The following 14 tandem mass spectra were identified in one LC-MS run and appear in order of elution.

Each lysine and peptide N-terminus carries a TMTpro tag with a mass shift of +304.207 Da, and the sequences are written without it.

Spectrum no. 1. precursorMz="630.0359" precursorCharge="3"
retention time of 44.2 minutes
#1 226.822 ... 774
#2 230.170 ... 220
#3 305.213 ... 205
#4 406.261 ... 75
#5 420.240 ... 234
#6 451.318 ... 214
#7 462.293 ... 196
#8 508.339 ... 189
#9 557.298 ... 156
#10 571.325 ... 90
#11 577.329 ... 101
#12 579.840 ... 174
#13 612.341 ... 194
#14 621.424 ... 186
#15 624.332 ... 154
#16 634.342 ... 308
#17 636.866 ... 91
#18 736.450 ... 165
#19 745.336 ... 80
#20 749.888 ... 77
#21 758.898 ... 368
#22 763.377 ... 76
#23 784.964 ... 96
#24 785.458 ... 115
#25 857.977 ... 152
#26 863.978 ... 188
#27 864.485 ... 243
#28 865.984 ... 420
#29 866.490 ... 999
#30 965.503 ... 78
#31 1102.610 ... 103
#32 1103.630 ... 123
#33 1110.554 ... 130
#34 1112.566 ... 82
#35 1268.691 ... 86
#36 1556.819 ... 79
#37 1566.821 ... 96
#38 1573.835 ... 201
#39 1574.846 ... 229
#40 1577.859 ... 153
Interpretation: KADNDDLGK (prob. 99%)
PTMs: only the fixed ones
Share of listed intensity explained: 19%
Organism: Bdellovibrio bacteriovorus
Observed mass: 1887.086 Da
Residues the ladder does not order: K1-D3, N4-D5
What each peak is: 634.342: b6^2; 451.318: y1; 305.213: whole tag; 462.293: b3^2; 508.339: y2; 621.424: y3; 736.450: y4

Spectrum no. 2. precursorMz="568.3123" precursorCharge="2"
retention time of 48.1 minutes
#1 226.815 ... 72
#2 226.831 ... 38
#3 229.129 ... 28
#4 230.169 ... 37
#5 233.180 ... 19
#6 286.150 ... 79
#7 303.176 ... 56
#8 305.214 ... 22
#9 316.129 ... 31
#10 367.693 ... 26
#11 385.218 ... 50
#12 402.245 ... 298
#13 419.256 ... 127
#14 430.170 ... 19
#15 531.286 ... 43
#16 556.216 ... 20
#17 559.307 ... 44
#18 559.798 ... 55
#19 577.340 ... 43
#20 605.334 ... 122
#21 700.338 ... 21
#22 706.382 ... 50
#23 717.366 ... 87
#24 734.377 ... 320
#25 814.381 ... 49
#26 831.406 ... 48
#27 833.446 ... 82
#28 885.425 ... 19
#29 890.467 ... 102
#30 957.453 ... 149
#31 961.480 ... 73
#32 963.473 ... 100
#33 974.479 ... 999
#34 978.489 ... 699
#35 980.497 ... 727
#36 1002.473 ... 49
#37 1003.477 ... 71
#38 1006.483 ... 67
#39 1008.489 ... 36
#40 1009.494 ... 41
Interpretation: NWEVGAR (prob. 99%)
PTMs: only the fixed ones
Share of listed intensity explained: 32%
Organism: Bdellovibrio bacteriovorus
Observed mass: 1134.610 Da
Residues the ladder does not order: A6-R7
What each peak is: 734.377: b3; 402.245: y4; 419.256: b1; 605.334: b2; 890.467: b5; 717.366: y6; 833.446: b4; 286.150: y3-NH3; 303.176: y3; 559.798: prec-NH3^2; 385.218: y4-NH3; 706.382: a3; 559.307: prec-H2O^2; 577.340: a2; 531.286: y5; 229.129: y2-NH3; 305.214: whole tag; 700.338: y6-NH3

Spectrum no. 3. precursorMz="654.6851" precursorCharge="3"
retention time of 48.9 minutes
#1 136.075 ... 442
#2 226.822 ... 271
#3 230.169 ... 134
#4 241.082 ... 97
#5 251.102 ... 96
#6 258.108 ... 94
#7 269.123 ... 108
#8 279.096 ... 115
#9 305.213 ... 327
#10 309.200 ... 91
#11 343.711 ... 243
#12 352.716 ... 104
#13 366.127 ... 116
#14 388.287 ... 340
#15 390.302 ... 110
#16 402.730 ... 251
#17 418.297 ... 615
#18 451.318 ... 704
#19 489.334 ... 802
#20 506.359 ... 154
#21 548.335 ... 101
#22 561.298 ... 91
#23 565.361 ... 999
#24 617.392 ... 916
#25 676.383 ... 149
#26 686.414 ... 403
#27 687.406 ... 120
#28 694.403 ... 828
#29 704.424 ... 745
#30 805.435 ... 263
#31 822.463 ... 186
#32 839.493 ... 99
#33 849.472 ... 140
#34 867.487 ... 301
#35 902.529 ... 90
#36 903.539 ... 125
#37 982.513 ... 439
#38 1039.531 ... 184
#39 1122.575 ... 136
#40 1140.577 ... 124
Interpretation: LAQSYDGTQENK (prob. 99%)
PTMs: only the fixed ones
Share of listed intensity explained: 82%
Organism: Bdellovibrio bacteriovorus
Observed mass: 1961.033 Da
Residues the ladder does not order: none
What each peak is: 565.361: y2; 617.392: b3; 694.403: y3; 489.334: b2; 704.424: b4; 451.318: y1; 418.297: b1; 136.075: immonium Y; 982.513: b6; 686.414: b4-H2O; 305.213: whole tag; 867.487: b5; 805.435: y4-NH3; 402.730: y4-H2O^2; 822.463: y4; 1039.531: b7; 849.472: b5-H2O; 1122.575: b8-H2O; 1140.577: b8; 366.127: int SYD; 279.096: int YD; 390.302: a1; 548.335: y2-NH3; 839.493: a5; 251.102: int SY; 258.108: int QE

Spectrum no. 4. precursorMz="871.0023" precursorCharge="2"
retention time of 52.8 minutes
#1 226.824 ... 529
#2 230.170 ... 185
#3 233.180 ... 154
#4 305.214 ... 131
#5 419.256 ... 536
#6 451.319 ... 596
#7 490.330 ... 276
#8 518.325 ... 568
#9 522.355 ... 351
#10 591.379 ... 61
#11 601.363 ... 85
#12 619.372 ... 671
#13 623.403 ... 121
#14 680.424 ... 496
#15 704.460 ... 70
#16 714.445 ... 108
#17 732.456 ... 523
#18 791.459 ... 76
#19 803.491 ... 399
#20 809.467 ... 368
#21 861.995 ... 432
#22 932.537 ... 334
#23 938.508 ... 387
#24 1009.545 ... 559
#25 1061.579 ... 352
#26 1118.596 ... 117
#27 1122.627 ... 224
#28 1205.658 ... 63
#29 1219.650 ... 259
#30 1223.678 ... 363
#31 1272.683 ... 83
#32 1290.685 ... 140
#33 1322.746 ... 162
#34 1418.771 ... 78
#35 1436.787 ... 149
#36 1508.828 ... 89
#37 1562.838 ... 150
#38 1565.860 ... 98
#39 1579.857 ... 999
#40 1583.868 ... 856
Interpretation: NVTLAEEGTAK (prob. 99%)
PTMs: only the fixed ones
Share of listed intensity explained: 73%
Organism: Bdellovibrio bacteriovorus
Observed mass: 1739.990 Da
Residues the ladder does not order: none
What each peak is: 619.372: b3; 451.319: y1; 518.325: b2; 1009.545: y7; 419.256: b1; 732.456: b4; 680.424: y4; 861.995: prec-H2O^2; 803.491: b5; 938.508: y6; 809.467: y5; 1223.678: y9; 1061.579: b7; 522.355: y2; 932.537: b6; 490.330: a2; 1219.650: b9; 1122.627: y8; 1322.746: y10; 1290.685: b10; 305.214: whole tag; 623.403: y3; 1118.596: b8; 714.445: b4-H2O; 601.363: b3-H2O; 1272.683: b10-H2O; 791.459: y5-H2O; 704.460: a4; 1205.658: y9-H2O; 591.379: a3

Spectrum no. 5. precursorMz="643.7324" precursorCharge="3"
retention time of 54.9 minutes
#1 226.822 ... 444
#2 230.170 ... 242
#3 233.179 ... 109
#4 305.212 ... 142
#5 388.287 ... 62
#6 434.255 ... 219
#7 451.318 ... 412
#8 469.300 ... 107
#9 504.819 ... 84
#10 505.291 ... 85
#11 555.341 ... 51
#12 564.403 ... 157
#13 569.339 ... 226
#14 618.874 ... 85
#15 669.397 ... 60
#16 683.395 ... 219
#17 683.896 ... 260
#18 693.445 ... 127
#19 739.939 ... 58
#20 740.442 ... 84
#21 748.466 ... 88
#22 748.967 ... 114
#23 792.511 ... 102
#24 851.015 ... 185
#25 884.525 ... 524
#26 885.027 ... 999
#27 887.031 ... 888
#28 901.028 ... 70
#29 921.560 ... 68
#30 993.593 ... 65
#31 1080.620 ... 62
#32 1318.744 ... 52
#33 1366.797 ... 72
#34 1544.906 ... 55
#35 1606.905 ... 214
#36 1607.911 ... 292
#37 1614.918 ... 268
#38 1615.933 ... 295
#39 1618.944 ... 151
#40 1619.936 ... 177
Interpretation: EAKAEVELK (prob. 99%)
PTMs: only the fixed ones
Share of listed intensity explained: 33%
Organism: Bdellovibrio bacteriovorus
Observed mass: 1928.175 Da
Residues the ladder does not order: none
What each peak is: 451.318: y1; 683.896: b7^2 isotope; 569.339: b5^2; 434.255: b1; 683.395: b7^2; 564.403: y2; 305.212: whole tag; 693.445: y3; 748.967: y8^2 isotope; 469.300: b3^2; 792.511: y4; 748.466: y8^2; 618.874: b6^2; 505.291: b2; 740.442: b8^2 isotope; 504.819: b4^2; 921.560: y5; 739.939: b8^2

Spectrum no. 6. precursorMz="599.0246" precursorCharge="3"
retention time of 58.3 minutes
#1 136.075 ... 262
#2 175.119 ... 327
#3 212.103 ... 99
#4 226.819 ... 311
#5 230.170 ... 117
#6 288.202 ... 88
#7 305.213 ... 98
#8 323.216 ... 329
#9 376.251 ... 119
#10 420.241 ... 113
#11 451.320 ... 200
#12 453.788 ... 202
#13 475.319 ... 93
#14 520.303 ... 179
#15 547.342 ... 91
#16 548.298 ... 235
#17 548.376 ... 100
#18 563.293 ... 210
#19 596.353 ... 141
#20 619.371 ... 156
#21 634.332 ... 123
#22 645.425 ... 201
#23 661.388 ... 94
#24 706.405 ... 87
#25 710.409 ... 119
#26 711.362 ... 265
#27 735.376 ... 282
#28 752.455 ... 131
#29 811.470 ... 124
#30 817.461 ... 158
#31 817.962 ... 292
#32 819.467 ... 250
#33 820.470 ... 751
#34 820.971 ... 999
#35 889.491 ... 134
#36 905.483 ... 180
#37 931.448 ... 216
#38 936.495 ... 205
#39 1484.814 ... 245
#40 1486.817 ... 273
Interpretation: AVEGLDKAIDR (prob. 90%)
PTMs: only the fixed ones
Share of listed intensity explained: 15%
Organism: Bdellovibrio bacteriovorus
Observed mass: 1794.052 Da
Residues the ladder does not order: L5-D6, K7-D10
What each peak is: 175.119: y1; 453.788: y5^2; 596.353: y8^2; 889.491: b6; 376.251: b1; 710.409: y10^2; 305.213: whole tag; 661.388: b4; 475.319: b2

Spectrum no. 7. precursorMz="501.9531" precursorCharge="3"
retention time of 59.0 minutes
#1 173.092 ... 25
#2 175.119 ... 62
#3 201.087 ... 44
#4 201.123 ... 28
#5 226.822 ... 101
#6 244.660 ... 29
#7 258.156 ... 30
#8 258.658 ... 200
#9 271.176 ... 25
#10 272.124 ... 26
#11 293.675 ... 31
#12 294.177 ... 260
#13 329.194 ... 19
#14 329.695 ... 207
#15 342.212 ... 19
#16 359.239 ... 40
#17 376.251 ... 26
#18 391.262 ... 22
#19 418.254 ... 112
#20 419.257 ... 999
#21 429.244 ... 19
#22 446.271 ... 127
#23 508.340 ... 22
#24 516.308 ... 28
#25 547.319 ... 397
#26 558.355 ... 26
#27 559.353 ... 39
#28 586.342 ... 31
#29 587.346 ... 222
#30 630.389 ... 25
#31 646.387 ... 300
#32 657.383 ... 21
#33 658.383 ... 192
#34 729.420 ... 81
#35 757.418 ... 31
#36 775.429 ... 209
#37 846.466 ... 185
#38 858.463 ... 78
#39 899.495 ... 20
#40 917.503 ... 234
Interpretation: NPAAAEVTSALR (prob. 99%)
PTMs: only the fixed ones
Share of listed intensity explained: 76%
Organism: Bdellovibrio bacteriovorus
Observed mass: 1502.837 Da
Residues the ladder does not order: A10-L11
What each peak is: 419.257: b1; 547.319: y5; 646.387: y6; 917.503: y9; 587.346: b3; 775.429: y7; 658.383: b4; 846.466: y8; 446.271: y4; 729.420: b5; 858.463: b6; 175.119: y1; 201.087: int AE; 359.239: y3; 559.353: a3; 757.418: y7-H2O; 516.308: b2; 201.123: int VT; 272.124: int AAE; 271.176: y2-NH3; 630.389: a4; 173.092: int AE-CO; 391.262: a1; 899.495: y9-H2O; 342.212: y3-NH3; 429.244: y4-NH3

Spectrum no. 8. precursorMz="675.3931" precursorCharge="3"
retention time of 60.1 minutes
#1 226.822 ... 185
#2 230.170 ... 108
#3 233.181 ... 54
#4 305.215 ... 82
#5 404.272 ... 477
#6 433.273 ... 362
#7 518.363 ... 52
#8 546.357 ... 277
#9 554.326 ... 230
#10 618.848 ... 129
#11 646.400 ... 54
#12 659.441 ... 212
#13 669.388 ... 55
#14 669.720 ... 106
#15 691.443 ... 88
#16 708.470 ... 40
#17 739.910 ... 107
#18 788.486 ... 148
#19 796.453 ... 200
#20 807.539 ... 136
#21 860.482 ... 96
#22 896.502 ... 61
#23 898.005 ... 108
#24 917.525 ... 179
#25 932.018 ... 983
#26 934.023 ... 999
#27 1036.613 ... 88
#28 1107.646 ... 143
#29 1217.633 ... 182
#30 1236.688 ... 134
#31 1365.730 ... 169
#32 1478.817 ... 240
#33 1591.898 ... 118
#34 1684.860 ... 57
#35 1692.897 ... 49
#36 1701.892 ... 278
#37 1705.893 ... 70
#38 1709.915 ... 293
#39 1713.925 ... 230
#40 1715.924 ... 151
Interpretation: QILEEANDVTKR (prob. 99%)
PTMs: only the fixed ones
Share of listed intensity explained: 51%
Organism: Bdellovibrio bacteriovorus
Observed mass: 2023.157 Da
Residues the ladder does not order: N7-D8, T10-R12
What each peak is: 404.272: y4^2; 433.273: b1; 546.357: b2; 1478.817: y10; 554.326: y7^2; 659.441: b3; 796.453: y11^2; 1217.633: b8; 917.525: b5; 1365.730: y9; 788.486: b4; 1107.646: y7; 807.539: y4; 1236.688: y8; 618.848: y8^2; 1591.898: y11; 739.910: y10^2; 669.720: prec-NH3^3; 691.443: y3-NH3; 1036.613: y6; 305.215: whole tag; 669.388: prec-H2O^3; 518.363: a2; 708.470: y3

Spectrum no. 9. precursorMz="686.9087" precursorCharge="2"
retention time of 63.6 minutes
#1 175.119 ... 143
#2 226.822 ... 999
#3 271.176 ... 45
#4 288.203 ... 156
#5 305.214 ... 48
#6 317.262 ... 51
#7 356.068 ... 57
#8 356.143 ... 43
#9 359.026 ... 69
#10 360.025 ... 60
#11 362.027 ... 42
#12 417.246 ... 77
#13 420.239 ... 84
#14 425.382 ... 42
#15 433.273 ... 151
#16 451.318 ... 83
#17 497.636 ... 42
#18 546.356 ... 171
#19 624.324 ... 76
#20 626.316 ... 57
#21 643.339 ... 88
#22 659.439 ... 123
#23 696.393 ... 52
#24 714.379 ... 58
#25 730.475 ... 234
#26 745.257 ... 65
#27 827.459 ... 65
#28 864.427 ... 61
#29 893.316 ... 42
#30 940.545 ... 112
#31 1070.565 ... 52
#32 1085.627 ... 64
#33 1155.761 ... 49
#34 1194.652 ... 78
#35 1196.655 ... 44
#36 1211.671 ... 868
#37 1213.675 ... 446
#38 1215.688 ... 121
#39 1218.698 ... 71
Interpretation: QLIAPEELR (prob. 99%)
PTMs: only the fixed ones
Share of listed intensity explained: 30%
Organism: Bdellovibrio bacteriovorus
Observed mass: 1371.803 Da
Residues the ladder does not order: P5-E6
What each peak is: 730.475: b4; 546.356: b2; 288.203: y2; 433.273: b1; 175.119: y1; 659.439: b3; 940.545: y8; 643.339: y5; 417.246: y3; 827.459: y7; 714.379: y6; 626.316: y5-NH3; 305.214: whole tag; 271.176: y2-NH3; 356.143: int PEE

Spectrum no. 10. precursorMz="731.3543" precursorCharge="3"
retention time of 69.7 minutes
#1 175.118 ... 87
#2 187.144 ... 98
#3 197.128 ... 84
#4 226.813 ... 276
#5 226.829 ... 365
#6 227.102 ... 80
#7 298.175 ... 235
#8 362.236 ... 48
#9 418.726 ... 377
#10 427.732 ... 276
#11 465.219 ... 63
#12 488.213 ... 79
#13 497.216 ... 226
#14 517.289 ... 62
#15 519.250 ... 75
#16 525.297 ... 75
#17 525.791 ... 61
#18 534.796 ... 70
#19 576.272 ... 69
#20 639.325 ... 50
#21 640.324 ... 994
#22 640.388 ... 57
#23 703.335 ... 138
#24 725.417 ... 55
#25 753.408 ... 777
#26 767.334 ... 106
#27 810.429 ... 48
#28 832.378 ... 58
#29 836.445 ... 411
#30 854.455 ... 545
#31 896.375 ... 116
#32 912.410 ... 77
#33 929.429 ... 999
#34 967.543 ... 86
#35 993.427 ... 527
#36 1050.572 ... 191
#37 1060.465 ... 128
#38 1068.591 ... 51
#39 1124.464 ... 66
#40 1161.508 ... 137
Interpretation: GYDITLTMPETM[Oxidation]SQER (prob. 99%)
PTMs: oxidation on M12
Share of listed intensity explained: 72%
Organism: Bdellovibrio bacteriovorus
Observed mass: 2191.041 Da
Residues the ladder does not order: T11-M12, S13-E15
What each peak is: 929.429: y8-CH4SO; 640.324: b3; 753.408: b4; 854.455: b5; 993.427: y8; 836.445: b5-H2O; 497.216: y8^2; 1050.572: b7-H2O; 703.335: y6-CH4SO; 1060.465: y9-CH4SO; 896.375: y7; 767.334: y6; 175.118: y1; 967.543: b6; 227.102: int PE; 488.213: y8-H2O^2; 519.250: y4; 525.297: b2; 1124.464: y9; 465.219: y8-CH4SO^2; 832.378: y7-CH4SO; 725.417: a4; 1068.591: b7; 362.236: b1

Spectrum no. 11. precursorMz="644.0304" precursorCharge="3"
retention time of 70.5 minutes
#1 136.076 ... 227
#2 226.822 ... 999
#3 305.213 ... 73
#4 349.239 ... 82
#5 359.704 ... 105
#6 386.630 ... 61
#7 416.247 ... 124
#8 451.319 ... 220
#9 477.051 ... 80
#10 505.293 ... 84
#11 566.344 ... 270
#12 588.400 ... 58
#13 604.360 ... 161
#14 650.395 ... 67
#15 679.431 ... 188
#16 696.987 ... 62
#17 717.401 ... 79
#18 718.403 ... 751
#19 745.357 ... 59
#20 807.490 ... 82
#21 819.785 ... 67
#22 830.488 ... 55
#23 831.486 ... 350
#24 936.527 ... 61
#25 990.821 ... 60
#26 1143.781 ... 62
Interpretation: AEVNIYEGALDK (prob. 99%)
PTMs: only the fixed ones
Share of listed intensity explained: 55%
Organism: Bdellovibrio bacteriovorus
Observed mass: 1929.069 Da
Residues the ladder does not order: A1-E2, G8-A9
What each peak is: 718.403: b4; 831.486: b5; 566.344: y2; 136.076: immonium Y; 451.319: y1; 679.431: y3; 604.360: b3; 505.293: b2; 807.490: y5; 305.213: whole tag; 936.527: y6

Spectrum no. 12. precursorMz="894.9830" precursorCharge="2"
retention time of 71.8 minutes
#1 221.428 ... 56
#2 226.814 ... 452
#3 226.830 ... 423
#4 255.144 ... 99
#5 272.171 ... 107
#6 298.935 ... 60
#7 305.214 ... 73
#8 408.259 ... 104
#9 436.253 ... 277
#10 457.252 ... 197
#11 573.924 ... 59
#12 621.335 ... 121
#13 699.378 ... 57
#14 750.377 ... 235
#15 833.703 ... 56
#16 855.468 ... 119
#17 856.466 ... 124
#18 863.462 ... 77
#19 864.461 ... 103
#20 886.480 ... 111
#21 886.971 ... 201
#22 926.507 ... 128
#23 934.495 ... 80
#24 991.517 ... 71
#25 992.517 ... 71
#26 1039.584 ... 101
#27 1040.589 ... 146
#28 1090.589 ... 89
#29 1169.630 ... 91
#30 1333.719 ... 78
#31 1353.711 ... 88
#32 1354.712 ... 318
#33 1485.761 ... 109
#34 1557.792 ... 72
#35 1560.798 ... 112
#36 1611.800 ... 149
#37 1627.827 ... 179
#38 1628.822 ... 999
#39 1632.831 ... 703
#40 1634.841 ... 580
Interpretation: MGQEIAGVIEANPR (prob. 99%)
PTMs: only the fixed ones
Share of listed intensity explained: 30%
Organism: Bdellovibrio bacteriovorus
Observed mass: 1787.951 Da
Residues the ladder does not order: G2-Q3, I9-E10, A11-N12, P13-R14
What each peak is: 436.253: b1; 750.377: b4; 457.252: y4; 926.507: y9; 856.466: y8 isotope; 621.335: b3; 855.468: y8; 272.171: y2; 408.259: a1; 1039.584: y10; 255.144: y2-NH3; 1090.589: b8; 1353.711: y13; 934.495: b6; 863.462: b5; 305.214: whole tag; 992.517: b7 isotope; 991.517: b7; 699.378: y6

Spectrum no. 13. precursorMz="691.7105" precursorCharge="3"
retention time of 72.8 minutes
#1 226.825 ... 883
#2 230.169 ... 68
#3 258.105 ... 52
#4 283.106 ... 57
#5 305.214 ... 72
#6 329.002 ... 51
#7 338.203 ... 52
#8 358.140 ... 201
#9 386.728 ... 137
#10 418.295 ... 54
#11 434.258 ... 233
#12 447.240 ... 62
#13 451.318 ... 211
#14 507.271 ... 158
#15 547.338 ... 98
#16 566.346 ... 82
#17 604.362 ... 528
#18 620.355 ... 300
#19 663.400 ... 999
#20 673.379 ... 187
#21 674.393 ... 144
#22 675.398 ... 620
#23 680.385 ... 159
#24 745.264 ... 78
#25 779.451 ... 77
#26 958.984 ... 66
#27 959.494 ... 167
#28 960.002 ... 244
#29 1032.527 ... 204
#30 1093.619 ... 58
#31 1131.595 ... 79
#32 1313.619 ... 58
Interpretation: LAGEPMEVYVNDK (prob. 99%)
PTMs: only the fixed ones
Share of listed intensity explained: 28%
Organism: Bdellovibrio bacteriovorus
Observed mass: 2072.110 Da
Residues the ladder does not order: A2-E4, P5-E7
What each peak is: 675.398: b4; 451.318: y1; 1032.527: b7; 358.140: int EPM; 680.385: y3; 566.346: y2; 1131.595: b8; 779.451: y4; 305.214: whole tag; 418.295: b1; 258.105: int AGE

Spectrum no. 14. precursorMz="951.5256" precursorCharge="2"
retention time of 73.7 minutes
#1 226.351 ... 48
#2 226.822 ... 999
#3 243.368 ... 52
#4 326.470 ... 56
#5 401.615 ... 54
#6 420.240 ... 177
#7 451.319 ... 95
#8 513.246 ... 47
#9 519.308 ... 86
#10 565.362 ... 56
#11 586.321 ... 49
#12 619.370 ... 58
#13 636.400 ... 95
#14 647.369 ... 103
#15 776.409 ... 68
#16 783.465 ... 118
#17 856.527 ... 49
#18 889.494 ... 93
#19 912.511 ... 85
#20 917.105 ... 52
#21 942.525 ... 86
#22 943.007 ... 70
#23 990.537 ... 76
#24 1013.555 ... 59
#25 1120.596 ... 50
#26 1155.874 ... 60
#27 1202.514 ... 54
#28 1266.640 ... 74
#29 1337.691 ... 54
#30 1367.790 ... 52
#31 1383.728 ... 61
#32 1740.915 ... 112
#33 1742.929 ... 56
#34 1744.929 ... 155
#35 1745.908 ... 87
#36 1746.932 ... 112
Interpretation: DVQELTEFANK (prob. 99%)
PTMs: only the fixed ones
Share of listed intensity explained: 41%
Organism: Bdellovibrio bacteriovorus
Observed mass: 1901.037 Da
Residues the ladder does not order: none
What each peak is: 420.240: b1; 783.465: y4; 647.369: b3; 451.319: y1; 636.400: y3; 889.494: b5; 942.525: prec-H2O^2; 519.308: b2; 912.511: y5; 990.537: b6; 1266.640: b8; 943.007: prec-NH3^2; 776.409: b4; 1383.728: y9; 1013.555: y6; 619.370: a3; 565.362: y2; 1337.691: b9

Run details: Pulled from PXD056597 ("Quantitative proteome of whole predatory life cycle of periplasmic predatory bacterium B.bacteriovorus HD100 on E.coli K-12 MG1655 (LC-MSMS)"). Species sampled: Bdellovibrio bacteriovorus HD100. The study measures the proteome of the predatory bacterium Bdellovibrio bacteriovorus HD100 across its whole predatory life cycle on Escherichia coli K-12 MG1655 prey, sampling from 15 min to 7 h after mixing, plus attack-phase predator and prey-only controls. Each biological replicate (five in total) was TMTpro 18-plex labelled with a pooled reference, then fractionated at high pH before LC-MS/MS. Conditions of this sample: strain: HD100 and K-12 MG1655; material: cell pellet; genotype: wild type; medium: Ca/HEPES buffer. Peptides were generated by digestion with trypsin. The mass spectrometer was Orbitrap Fusion Lumos.